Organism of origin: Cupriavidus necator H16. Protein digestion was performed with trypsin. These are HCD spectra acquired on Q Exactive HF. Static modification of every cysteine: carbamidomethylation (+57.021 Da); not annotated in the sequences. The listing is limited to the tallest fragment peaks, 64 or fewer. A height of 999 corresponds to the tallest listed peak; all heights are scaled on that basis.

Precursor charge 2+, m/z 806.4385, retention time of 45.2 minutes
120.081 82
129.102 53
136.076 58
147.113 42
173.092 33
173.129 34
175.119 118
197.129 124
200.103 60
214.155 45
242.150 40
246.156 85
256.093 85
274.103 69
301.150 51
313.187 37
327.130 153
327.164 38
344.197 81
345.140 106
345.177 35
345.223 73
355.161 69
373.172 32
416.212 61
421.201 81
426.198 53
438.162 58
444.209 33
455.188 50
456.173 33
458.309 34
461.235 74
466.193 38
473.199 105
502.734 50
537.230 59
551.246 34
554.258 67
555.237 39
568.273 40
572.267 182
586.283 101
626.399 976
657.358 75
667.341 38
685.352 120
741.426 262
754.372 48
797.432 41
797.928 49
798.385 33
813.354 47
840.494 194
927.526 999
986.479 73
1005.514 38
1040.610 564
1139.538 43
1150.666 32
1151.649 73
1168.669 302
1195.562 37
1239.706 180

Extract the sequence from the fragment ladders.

Neutral mass 1610.862 Da (precursor m/z 806.4385, 2+).

y-ion series, C-terminus onward, starting at 19.018 (water plus a proton):
y1 175.119: +156.101 = R
y2 246.156: +71.037 = A
y3 345.223: +99.067 = V
y4 458.309: +113.086 = L/I
y6 626.399: +168.090 = perhaps A + P (order unknown)
y7 741.426: +115.027 = D
y8 840.494: +99.068 = V
y9 927.526: +87.032 = S
y10 1040.610: +113.084 = L/I
y11 1168.669: +128.059 = Q
y12 1239.706: +71.037 = A
From the last y ion to the whole peptide (MH+): 372.16 = maybe W + W

b series, N-terminal end first, starting from the mass of a proton (1.007):
b ion 373.172: +372.165 = maybe W + W
b ion 444.209: +71.037 = A
b ion 572.267: +128.058 = Q
b ion 685.352: +113.085 = L/I
b ion 986.479: +301.127 = a gap of unknown composition

So far the sequence reads <gap 372.165>AQLSVD<gap 168.090>LVAR, with masses in place of the unread parts. Any L could be I.

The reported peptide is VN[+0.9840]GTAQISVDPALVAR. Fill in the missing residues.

372.165: VN[+0.9840]GT, 372.164 by calculation
168.090: PA, 168.090 by calculation
Its calculated mass is 1610.863 Da, and the precursor gives 1610.862.

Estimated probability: 0.98
Fragment assignments:
173.09 → internal-TA
175.12 → y1
200.10 → internal-AQ
214.16 → internal-QI-CO
242.15 → internal-QI
246.16 → y2
256.09 → internal-N[+0.9840]GT-H2O
274.10 → internal-N[+0.9840]GT
301.15 → internal-TAQ
313.19 → internal-AQI
345.14 → internal-N[+0.9840]GTA
345.18 → a4
345.22 → y3
355.16 → b4-H2O
373.17 → b4
416.21 → a5
426.20 → b5-H2O
444.21 → b5
458.31 → y4
554.26 → b6-H2O
555.24 → b6-NH3
572.27 → b6
626.40 → y6
657.36 → a7
667.34 → b7-H2O
685.35 → b7
741.43 → y7
754.37 → b8-H2O
797.43 → p-H2O++
797.93 → p-NH3++
840.49 → y8
927.53 → y9
986.48 → b10
1040.61 → y10
1150.67 → y11-H2O
1151.65 → y11-NH3
1168.67 → y11
1239.71 → y12